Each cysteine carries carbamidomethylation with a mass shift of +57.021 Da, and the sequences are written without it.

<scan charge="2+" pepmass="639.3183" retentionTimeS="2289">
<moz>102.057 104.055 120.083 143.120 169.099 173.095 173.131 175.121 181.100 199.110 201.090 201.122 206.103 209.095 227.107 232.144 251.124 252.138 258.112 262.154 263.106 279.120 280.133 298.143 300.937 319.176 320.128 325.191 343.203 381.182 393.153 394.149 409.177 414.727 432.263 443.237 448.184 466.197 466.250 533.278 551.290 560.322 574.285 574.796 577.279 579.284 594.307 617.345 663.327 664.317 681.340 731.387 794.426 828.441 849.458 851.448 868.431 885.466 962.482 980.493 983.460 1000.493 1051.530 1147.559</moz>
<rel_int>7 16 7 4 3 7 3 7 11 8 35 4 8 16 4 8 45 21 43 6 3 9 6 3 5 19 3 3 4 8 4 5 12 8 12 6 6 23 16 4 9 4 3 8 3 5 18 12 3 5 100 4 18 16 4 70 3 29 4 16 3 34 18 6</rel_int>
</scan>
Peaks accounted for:
y1 +R 175.121
y2 +G 232.144
y3 +S 319.176
y4 +F 466.250
y5 +Q 594.307
y6 +S 681.340
y7 +I 794.426
y8 +G 851.448
y9 +E 980.493
y10 +A 1051.530
y11++ +P 574.796
b2 +EP 227.107
b3 +A 298.143
y5-NH3 577.279
y6-H2O 663.327
y6-NH3 664.317
y9-H2O 962.482
b2-H2O 209.095
b3-H2O 280.133
b4-H2O 409.177
b5-H2O 466.197
b6-H2O 579.284
a1 102.057
a2 199.110
int PA 169.099
int AE-CO 173.095
int AE 201.090
int AEG 258.112
immonium F 120.083
Sequence: EPAEGISQFSGR
Estimated confidence: almost certain
Mass error: +13.5 ppm | Matched intensity: 60% | Bonds covered: 11 of 11 | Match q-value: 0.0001 | Taxon: Carnobacterium maltaromaticum | Measured neutral mass: 1276.622 Da | Order taken from the database: none

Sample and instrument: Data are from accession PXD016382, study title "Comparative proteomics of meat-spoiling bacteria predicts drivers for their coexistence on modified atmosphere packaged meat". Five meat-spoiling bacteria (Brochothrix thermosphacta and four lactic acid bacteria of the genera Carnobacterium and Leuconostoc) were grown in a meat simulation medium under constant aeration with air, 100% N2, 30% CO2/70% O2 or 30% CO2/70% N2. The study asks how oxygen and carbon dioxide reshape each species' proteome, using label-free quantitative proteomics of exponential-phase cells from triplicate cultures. Sample details: material: bacterial cells; medium: meat simulation medium; time: exponential growth phase. Protease: trypsin. Instrument and fragmentation method: Q Exactive HF-X, HCD.